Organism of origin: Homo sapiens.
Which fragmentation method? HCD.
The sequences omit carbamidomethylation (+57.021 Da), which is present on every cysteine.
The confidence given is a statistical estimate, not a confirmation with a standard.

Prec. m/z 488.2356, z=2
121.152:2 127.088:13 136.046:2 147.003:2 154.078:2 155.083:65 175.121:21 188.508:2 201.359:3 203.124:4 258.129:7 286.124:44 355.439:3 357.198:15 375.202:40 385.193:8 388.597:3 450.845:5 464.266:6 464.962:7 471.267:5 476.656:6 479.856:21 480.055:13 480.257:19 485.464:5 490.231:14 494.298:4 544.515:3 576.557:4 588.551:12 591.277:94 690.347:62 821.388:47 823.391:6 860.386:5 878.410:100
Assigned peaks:
mz,ion
175.12,y1 +R
375.20,y3 +AE
490.23,y4 +D
591.28,y5 +T
690.35,y6 +V
821.39,y7 +M
878.41,y8 +G
155.08,b2 +PG
286.12,b3 +M
385.19,b4 +V
127.09,a2
258.13,a3
357.20,a4
Possible identities:
1) PGMVTDAER, 99%
PTMs: none | Elemental formula: C39H66N12O15S | Calculated monoisotopic mass: 974.4491 Da | Error: +7.7 ppm | Matched intensity: 78% | Precursor neutral mass: 974.457 Da